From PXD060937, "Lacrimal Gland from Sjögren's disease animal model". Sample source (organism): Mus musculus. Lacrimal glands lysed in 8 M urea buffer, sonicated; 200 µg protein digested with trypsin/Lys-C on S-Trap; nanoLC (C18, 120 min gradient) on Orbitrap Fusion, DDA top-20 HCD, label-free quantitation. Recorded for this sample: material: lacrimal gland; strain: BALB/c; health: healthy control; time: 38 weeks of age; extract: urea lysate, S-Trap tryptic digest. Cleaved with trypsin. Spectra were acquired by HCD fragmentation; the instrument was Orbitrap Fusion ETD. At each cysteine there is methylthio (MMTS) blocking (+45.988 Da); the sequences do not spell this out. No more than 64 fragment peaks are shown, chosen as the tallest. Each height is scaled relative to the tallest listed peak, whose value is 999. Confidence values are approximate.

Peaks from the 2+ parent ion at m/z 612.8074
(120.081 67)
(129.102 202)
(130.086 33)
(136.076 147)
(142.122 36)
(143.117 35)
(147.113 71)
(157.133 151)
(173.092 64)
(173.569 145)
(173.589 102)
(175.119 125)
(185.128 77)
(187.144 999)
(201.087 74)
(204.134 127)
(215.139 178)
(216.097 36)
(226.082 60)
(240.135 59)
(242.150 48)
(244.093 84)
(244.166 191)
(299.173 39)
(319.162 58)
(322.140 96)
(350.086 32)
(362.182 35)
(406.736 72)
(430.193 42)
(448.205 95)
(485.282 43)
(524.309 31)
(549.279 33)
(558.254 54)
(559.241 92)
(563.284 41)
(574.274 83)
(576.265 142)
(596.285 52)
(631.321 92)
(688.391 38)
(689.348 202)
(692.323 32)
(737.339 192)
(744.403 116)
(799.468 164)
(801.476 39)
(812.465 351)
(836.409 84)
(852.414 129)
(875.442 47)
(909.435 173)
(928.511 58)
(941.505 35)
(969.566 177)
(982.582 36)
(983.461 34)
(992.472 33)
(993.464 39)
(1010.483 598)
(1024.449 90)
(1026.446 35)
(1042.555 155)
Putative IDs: {"TITGYLQEDGK": 0.99}
Chemical formula: C53H85N13O20; Theoretical neutral mass: 1223.6034 Da; Mass error: -2.6 ppm; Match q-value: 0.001; Observed mass: 1223.600 Da
Assigned peaks: 147.113 = y1+ +K, 204.134 = y2+ +G, 319.162 = y3+ +D, 448.205 = y4+ +E, 576.265 = y5+ +Q, 689.348 = y6+ +L, 852.414 = y7+ +Y, 909.435 = y8+ +G, 1010.483 = y9+ +T, 215.139 = b2+ +TI, 129.102 = y1-H2O+, 130.086 = y1-NH3+, 430.193 = y4-H2O+, 558.254 = y5-H2O+, 559.241 = y5-NH3+, 992.472 = y9-H2O+, 993.464 = y9-NH3+, 187.144 = a2+, 242.150 = internal LQ, 322.140 = internal TGY, 136.076 = imm Y